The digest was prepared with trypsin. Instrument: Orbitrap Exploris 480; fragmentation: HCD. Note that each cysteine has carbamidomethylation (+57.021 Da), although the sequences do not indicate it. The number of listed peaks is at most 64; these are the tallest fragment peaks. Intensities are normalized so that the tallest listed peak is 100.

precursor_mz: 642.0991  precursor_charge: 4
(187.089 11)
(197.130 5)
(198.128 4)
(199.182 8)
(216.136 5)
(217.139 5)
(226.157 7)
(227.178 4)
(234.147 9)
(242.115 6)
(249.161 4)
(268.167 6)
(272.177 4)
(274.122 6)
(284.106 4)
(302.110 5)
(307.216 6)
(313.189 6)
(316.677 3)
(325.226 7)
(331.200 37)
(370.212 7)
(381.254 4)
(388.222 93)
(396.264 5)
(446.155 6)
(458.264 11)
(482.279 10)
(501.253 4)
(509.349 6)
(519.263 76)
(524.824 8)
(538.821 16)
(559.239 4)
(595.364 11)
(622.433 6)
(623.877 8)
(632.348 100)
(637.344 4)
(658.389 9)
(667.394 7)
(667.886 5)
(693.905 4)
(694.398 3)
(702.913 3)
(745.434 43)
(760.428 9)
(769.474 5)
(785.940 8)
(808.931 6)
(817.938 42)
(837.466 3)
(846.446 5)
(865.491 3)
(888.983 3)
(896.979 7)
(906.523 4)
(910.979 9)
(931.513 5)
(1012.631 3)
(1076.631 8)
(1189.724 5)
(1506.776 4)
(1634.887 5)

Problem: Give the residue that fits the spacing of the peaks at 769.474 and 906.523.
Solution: Observed difference: 137.049. Matching residue: histidine (H). Residue mass: 137.059.

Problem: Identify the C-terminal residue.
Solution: Lysine (K).

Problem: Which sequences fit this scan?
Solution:
1. KPVALLM[Oxidation]HGLLGSADDWLLMGPSK | secure

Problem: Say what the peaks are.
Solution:
ion	m/z
internal-PV	197.13
internal-LL-28	199.18
y2-18	216.14
b2	226.16
internal-LL	227.18
y2	234.15
internal-GPS	242.12
internal-PVA	268.17
b3-18	307.22
y3-18	313.19
y6^2	316.68
b3	325.23
y3	331.20
y4-18	370.21
internal-PVAL	381.25
y4	388.22
b4	396.26
b9^2	482.28
y5-18	501.25
b5	509.35
y5	519.26
b10^2	538.82
b11^2	595.36
b6	622.43
b12^2	623.88
y6	632.35
b13-18^2	658.39
b13^2	667.39
b14-18^2	693.91
b14-17^2	694.40
b14^2	702.91
y7	745.43
b15^2	760.43
b7	769.47
b16-18^2	808.93
b16^2	817.94
b8	906.52
b17^2	910.98
y8	931.51
b10-64	1012.63
b10	1076.63
b11	1189.72

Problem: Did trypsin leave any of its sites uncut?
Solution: Missed cleavages: none.

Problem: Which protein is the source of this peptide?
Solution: Egg-specific protein (693022, Q17219), residues 233 to 256.

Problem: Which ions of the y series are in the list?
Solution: y2, y3, y4, y5, y6, y7 and y8.

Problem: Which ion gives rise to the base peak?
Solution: The m/z 632.348 peak is y6, meaning the last 6 residues (LMGPSK), charge 1+.